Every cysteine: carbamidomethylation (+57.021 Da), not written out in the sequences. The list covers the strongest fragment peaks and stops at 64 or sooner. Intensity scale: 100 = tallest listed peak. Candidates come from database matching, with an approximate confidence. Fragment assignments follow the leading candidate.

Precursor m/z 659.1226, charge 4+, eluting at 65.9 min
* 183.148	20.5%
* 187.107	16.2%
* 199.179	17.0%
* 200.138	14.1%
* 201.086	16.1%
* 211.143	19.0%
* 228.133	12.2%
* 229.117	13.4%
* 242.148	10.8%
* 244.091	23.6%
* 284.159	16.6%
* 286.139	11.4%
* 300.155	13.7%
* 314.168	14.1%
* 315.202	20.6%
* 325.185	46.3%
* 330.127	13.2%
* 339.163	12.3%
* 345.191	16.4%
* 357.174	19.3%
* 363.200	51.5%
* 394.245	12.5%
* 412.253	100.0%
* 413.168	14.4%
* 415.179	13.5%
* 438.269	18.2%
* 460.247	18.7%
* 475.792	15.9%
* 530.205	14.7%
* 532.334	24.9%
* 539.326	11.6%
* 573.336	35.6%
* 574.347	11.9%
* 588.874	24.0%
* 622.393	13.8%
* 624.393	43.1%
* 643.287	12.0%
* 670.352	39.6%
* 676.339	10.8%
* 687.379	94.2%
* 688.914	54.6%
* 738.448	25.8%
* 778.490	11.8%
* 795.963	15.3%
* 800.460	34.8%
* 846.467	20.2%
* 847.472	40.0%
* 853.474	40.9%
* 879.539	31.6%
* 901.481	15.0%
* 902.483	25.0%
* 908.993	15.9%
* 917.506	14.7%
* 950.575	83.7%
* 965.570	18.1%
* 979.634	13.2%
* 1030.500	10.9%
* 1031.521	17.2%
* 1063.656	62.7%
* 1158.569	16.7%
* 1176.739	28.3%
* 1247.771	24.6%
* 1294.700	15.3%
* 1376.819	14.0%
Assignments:
315.202	y3
412.253	y4
622.393	y6
778.490	y7
879.539	y8
950.575	y9
475.792	y9²⁺
1063.656	y10
532.334	y10²⁺
1176.739	y11
588.874	y11²⁺
1247.771	y12
624.393	y12²⁺
1376.819	y13
688.914	y13²⁺
738.448	y14²⁺
795.963	y15²⁺
853.474	y16²⁺
917.506	y17²⁺
363.200	b3
573.336	b5
687.379	b6
800.460	b7
1158.569	b10
200.138	y2-H2O
394.245	y4-H2O
908.993	y17-NH3²⁺
345.191	b3-H2O
670.352	b6-NH3
183.148	internal-PL-CO
201.086	internal-EA
211.143	internal-PL
228.133	internal-LN
229.117	internal-VE
242.148	internal-LQ
244.091	internal-QD
300.155	internal-VEA
314.168	internal-EAL
325.185	internal-PLN
330.127	internal-DDV
357.174	internal-LQD
415.179	internal-DVEA
438.269	internal-PLNL
Peptide call: KYAPLNLQDDVEALIATRPLPPAK
Confidence in the match: 0.99
Other candidates: nothing close
Modifications: none
Calculated monoisotopic mass: 2632.4588 Da
Precursor mass error: +0.9 ppm
Bond coverage: 17 of 23
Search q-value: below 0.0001
Taxon: Phaeodactylum tricornutum
Residues whose order the peaks leave open: K1-A3, P4-L5, P19-L20, P22-K24

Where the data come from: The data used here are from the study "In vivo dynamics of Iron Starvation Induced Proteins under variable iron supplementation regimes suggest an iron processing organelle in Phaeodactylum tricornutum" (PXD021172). The sample comes from Phaeodactylum tricornutum. The proteins underwent trypsin digestion. Instrument | Q Exactive Plus.